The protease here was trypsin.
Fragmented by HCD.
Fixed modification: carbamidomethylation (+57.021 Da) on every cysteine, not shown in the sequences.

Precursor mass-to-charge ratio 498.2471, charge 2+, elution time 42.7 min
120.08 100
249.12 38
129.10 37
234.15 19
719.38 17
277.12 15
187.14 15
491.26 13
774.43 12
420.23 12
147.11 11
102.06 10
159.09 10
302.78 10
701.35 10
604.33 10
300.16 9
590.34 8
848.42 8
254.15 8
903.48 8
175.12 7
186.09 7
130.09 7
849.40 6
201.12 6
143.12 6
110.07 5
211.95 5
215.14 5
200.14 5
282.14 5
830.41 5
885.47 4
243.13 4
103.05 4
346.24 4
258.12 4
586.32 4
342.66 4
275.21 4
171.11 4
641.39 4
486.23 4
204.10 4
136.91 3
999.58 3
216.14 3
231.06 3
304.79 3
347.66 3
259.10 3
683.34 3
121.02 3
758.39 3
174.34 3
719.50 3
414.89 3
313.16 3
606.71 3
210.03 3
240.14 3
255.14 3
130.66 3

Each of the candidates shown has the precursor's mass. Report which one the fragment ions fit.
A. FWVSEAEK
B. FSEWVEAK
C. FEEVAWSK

C, peptide FEEVAWSK. b and y ions with a match: 3 for A, 2 for B and 8 for C.

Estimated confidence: 0.99
Fragment annotation: 102.06 (immonium E) | 120.08 (immonium F) | 129.10 (y1-H2O) | 130.09 (y1-NH3) | 143.12 (int VA-CO) | 147.11 (y1) | 159.09 (immonium W) | 171.11 (int VA) | 216.14 (y2-H2O) | 234.15 (y2) | 249.12 (a2) | 259.10 (int EE) | 277.12 (b2) | 300.16 (int EVA) | 420.23 (y3) | 491.26 (y4) | 590.34 (y5) | 719.38 (y6) | 830.41 (y7-H2O) | 848.42 (y7)